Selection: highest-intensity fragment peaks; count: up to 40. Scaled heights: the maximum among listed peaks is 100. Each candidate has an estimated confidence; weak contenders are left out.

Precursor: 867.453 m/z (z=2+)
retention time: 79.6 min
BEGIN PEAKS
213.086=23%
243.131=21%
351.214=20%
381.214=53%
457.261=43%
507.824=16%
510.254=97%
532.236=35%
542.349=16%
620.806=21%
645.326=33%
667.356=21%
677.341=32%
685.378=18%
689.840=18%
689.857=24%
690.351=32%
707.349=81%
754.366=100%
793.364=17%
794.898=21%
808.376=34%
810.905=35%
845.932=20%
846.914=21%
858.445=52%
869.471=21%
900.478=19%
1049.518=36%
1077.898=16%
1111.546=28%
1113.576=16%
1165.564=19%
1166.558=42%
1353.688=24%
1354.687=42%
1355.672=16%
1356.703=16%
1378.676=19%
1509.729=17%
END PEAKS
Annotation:
y3 +YAK	381.214
y4 +E(+21.98)	532.236
y5 +L	645.326
y6 +Y	808.376
y8 +QL	1049.518
y11 +TID	1378.676
y11^2+	689.840
y12^2+ +E	754.366
y13^2+ +L	810.905
b4	457.261
b6 +ID	685.378
b11	1353.688
b6-18	667.356
parent-18^2+	858.445
LE internal	243.131
Possible peptides:
1) LLETIDQLYLEYAK + a sodium ion in place of a proton (+21.982 Da) (site open) (confidence 0.90)
Protein: Alpha-actinin-1 (ACTN1, P12814) | Protein positions: 503-516 | Protein's organism: Homo sapiens | Observed mass: 1732.891 Da

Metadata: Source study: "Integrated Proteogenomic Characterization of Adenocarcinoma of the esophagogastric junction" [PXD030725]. Sample source (organism): Homo sapiens. Recorded for this sample: material: esophagogastric junction tissue. The digest was prepared with trypsin. Instrument for these spectra: autoflex.